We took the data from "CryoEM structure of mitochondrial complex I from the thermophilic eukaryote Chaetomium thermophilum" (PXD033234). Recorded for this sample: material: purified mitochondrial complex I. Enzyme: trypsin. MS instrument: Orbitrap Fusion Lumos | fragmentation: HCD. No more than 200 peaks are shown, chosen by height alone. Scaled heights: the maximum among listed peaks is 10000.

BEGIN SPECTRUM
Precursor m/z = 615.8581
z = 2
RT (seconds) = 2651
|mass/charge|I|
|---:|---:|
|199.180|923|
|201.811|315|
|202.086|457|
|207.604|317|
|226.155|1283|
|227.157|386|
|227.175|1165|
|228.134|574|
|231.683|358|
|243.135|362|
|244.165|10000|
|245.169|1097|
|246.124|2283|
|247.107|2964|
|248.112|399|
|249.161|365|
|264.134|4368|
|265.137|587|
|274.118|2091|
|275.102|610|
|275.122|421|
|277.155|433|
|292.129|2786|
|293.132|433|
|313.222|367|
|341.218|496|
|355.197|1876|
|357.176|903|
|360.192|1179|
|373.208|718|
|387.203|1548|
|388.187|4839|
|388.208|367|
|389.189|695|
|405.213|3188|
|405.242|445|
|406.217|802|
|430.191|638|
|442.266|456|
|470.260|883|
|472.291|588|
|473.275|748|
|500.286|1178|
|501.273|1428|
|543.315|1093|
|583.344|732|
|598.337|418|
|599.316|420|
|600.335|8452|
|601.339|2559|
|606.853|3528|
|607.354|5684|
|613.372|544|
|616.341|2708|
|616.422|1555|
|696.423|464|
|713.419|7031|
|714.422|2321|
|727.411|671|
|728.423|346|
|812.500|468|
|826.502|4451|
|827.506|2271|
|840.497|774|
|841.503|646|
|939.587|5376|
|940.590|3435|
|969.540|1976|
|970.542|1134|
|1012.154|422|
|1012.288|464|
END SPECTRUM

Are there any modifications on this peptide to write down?
No, nothing to report.

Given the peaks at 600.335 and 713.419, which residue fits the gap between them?
The residue matching the gap of 113.084 is leucine or isoleucine (L/I), residue mass 113.084.

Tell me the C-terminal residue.
It is lysine (K).

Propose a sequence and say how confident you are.
QYLLLGGLEPK (very strong)

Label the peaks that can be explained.
- internal LL-CO, 199.18
- y2-H2O, 226.16
- y2-H2O iso1, 227.16
- internal LL, 227.18
- internal LGG, 228.13
- internal LE, 243.14
- y2, 244.17
- y2 iso1, 245.17
- internal YL-CO, 249.16
- a2, 264.13
- a2 iso1, 265.14
- b2-H2O, 274.12
- b2-NH3, 275.10
- b2-H2O iso1, 275.12
- internal YL, 277.16
- b2, 292.13
- b2 iso1, 293.13
- internal LLGG, 341.22
- y3-H2O, 355.20
- internal GGLE, 357.18
- y3, 373.21
- b3-H2O, 387.20
- b3-NH3, 388.19
- b3-H2O iso1, 388.21
- b3-NH3 iso1, 389.19
- b3, 405.21
- y8-NH3++, 405.24
- b3 iso1, 406.22
- b4-H2O, 500.29
- b4-NH3, 501.27
- y5, 543.32
- y6, 600.34
- y6 iso1, 601.34
- parent-H2O++, 606.85
- b5-H2O, 613.37
- y7, 713.42
- y7 iso1, 714.42
- b7-H2O, 727.41
- y8, 826.50
- y8 iso1, 827.51
- b8-H2O, 840.50
- b8-H2O iso1, 841.50
- y9, 939.59
- y9 iso1, 940.59
- b9-H2O, 969.54
- b9-H2O iso1, 970.54

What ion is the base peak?
m/z 244.165 is assigned as y2, that is, the last 2 residues (PK), charge 1+.